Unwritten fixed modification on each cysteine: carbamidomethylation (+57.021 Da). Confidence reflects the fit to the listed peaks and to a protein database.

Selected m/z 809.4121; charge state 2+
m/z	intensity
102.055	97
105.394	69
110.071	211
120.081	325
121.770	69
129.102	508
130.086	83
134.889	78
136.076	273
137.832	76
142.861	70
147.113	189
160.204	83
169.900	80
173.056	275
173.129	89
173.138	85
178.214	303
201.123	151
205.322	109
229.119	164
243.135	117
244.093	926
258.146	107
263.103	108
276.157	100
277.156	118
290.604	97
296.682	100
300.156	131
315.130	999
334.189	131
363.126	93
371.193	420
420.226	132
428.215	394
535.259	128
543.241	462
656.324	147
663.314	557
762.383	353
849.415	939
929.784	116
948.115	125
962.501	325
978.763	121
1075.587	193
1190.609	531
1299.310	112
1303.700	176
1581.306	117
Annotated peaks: no ion series assigned
First choice: none found
Neutral mass: 1616.810 Da

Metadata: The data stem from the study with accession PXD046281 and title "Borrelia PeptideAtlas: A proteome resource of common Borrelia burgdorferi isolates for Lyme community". The sample comes from Borreliella burgdorferi. Experimental condition: run type: fraction series; strain: B31-5A4; extract: total proteome, high pH reversed-phase fractionation; fraction: fraction 13.